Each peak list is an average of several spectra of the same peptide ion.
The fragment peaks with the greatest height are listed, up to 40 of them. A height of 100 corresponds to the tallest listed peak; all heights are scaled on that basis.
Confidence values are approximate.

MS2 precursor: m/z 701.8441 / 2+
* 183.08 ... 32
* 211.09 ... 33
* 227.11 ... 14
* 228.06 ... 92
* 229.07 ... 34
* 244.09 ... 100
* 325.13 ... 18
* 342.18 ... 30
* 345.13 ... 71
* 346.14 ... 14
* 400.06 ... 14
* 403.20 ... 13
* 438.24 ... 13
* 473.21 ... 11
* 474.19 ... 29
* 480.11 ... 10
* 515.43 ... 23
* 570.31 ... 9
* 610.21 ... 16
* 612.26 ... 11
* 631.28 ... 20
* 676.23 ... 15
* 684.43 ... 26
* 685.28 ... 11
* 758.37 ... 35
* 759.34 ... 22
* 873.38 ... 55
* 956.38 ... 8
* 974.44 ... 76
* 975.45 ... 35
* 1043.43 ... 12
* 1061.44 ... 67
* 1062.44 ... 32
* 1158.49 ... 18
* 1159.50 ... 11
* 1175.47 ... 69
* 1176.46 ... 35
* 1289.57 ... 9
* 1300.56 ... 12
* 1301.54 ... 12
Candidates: {"LNNSTDQGVETPK": "confident, 99%"}
PTMs: none
Calculated monoisotopic mass: 1401.6736 Da
Bond coverage: 9 of 12
Order taken from the database: Q7-V9, P12-K13
Annotated peaks:
* 183.08 ... 32 = ?
* 211.09 ... 33 = b2-NH3
* 227.11 ... 14 = y2-NH3
* 228.06 ... 92 = b2
* 229.07 ... 34 = ?
* 244.09 ... 100 = y2
* 325.13 ... 18 = b3-NH3
* 342.18 ... 30 = b3
* 345.13 ... 71 = y3
* 346.14 ... 14 = ?
* 400.06 ... 14 = ?
* 403.20 ... 13 = ?
* 438.24 ... 13 = ?
* 473.21 ... 11 = ?
* 474.19 ... 29 = y4
* 480.11 ... 10 = ?
* 515.43 ... 23 = ?
* 570.31 ... 9 = ?
* 610.21 ... 16 = ?
* 612.26 ... 11 = y6-H2O
* 631.28 ... 20 = ?
* 676.23 ... 15 = ?
* 684.43 ... 26 = ?
* 685.28 ... 11 = ?
* 758.37 ... 35 = y7
* 759.34 ... 22 = y7 13C
* 873.38 ... 55 = y8
* 956.38 ... 8 = y9-H2O
* 974.44 ... 76 = y9
* 975.45 ... 35 = y9 13C
* 1043.43 ... 12 = y10-H2O
* 1061.44 ... 67 = y10
* 1062.44 ... 32 = y10 13C
* 1158.49 ... 18 = y11-NH3
* 1159.50 ... 11 = b11
* 1175.47 ... 69 = y11
* 1176.46 ... 35 = y11 13C
* 1289.57 ... 9 = y12
* 1300.56 ... 12 = ?
* 1301.54 ... 12 = ?

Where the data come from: Sample source (organism): Zea mays. Fragmentation method: HCD. Fragment masses are of low resolution, good to about 0.5 m/z.